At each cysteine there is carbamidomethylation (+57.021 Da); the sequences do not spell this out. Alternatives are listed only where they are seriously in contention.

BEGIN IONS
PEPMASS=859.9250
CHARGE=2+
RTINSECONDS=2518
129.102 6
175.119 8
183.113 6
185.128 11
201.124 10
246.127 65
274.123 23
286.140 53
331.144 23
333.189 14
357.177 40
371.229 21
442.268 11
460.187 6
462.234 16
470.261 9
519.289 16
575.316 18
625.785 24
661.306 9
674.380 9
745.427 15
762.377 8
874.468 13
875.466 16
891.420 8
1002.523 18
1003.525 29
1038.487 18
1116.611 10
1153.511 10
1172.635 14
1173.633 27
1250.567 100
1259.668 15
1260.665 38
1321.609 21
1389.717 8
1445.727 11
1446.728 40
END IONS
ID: CLGESGLQEAVIEASR
Probability correct: 50%
Alternative assignments: CLGESGLQEAVLEASR (prob. 50%)
Leucine and isoleucine cannot be told apart here.
Observed mass: 1717.835 Da
Annotated peaks, taking the likeliest candidate: 175.119 -> y1 | 333.189 -> y3 | 462.234 -> y4 | 575.316 -> y5 | 674.380 -> y6 | 745.427 -> y7 | 874.468 -> y8 | 1002.523 -> y9 | 1172.635 -> y11 | 1259.668 -> y12 | 1445.727 -> y14 | 274.123 -> b2 | 331.144 -> b3 | 460.187 -> b4 | 246.127 -> a2
Probable second peptide in the scan: LGDIAPDFEQDSSLGR (2+), giving 286.140 -> b3 | 470.261 -> b5 | 519.289 -> y5 | 762.377 -> y7 | 891.420 -> y8 | 1038.487 -> y9 | 1153.511 -> y10 | 1250.567 -> y11 | 1321.609 -> y12

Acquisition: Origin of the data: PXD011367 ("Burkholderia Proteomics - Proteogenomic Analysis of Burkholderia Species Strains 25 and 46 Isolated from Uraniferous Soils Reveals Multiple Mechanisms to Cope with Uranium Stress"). This one is from Burkholderia sp. H5.7(2011). Cell pellets lysed in SDS buffer with freeze-thaw and bead beating; SDS-PAGE lanes cut into four sections, in-gel trypsin digestion; nanoLC C18 60 min gradient, Q Exactive HF data-dependent MS/MS; three technical replicates. Experimental condition: strain: SRS-46; genome: SAMN08567954; material: cells; treatment: uranyl nitrate; dose: 1000 µM uranium; time: 1 day; medium: 4 M medium with 0.04% yeast extract. The protein sample was treated with trypsin for digestion.